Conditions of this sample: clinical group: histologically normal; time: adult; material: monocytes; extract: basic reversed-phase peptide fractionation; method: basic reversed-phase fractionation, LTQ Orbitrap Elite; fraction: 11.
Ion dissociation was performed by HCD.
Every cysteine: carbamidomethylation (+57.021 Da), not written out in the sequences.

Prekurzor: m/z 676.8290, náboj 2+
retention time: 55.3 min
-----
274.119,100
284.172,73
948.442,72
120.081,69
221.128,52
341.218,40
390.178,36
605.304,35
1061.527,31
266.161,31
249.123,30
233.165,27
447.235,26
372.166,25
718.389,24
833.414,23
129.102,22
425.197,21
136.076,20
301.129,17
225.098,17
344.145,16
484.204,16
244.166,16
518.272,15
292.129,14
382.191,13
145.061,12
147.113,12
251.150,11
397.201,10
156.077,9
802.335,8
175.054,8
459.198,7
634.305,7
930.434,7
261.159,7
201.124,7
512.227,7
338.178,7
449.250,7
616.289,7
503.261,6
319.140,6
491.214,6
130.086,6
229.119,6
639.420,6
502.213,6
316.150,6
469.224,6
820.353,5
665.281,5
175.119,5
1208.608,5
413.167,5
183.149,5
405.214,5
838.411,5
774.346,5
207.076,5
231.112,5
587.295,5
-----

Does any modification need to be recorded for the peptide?
Yes, as follows: carbamylation on the N-terminus.

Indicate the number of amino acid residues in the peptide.
11 residues.

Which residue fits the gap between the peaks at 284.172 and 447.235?
They sit 163.063 apart, and that matches tyrosine (Y) (residue mass 163.063).

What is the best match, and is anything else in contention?
[Carbamyl]-TFIDDISAYHK
ID confidence: confident, 99%

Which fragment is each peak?
120.081 F immonium, 129.102 y1-H2O+, 130.086 y1-NH3+, 136.076 Y immonium, 145.061 b1+, 147.113 y1+, 201.124 int(IS), 229.119 int(ID), 233.165 int(FI-CO), 261.159 int(FI), 266.161 y2-H2O+, 274.119 b2-H2O+, 284.172 y2+, 292.129 b2+, 301.129 int(YH), 316.150 int(DIS), 344.145 int(IDD), 372.166 int(AYH), 405.214 b3+, 447.235 y3+, 459.198 int(SAYH), 491.214 int(FIDD), 518.272 y4+, 587.295 y5-H2O+, 605.304 y5+, 718.389 y6+, 833.414 y7+, 930.434 y8-H2O+, 948.442 y8+, 1061.527 y9+

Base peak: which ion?
m/z 274.119 is due to b2-H2O+, that is, the first 2 residues (TF), charge 1+ after loss of water.